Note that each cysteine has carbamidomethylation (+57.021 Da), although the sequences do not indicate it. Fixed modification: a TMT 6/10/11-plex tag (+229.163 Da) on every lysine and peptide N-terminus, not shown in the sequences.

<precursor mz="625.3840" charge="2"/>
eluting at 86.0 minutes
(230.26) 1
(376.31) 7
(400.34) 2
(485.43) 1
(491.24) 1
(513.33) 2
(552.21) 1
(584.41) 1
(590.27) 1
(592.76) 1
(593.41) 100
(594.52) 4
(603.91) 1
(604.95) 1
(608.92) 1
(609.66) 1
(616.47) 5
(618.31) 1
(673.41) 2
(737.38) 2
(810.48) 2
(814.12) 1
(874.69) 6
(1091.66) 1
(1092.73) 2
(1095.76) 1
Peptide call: GLIM(+15.99)VDK
Reliability: fairly confident
Could also be: none in contention
Modified residues: oxidation on M4; Chemical formula: C50[13C]8H102N10[15N]2O15S; Calculated monoisotopic mass: 1248.7517 Da; Error: +1.4 ppm; Backbone bonds with an ion: 2 of 6; Source protein: Calnexin (PAPYR_413, A0ABQ8UVM9); Protein positions: 508-514; Organism: Paratrimastix pyriformis; Neutral mass: 1248.753 Da; Residues the ladder does not order: G1-I3, M4-D6
Peak identities: 376.31 y1, 513.33 b3, 874.69 b6, 616.47 precursor-H2O++

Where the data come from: Sample origin: Paratrimastix pyriformis. Experimental condition: material: cells; tmt channels: differential centrifugation subcellular fractions (LOPIT). Proteolysis was carried out with trypsin. Tandem mass spectra were obtained on Orbitrap Fusion by means of CID fragmentation. Fragment tolerance: 0.5 m/z.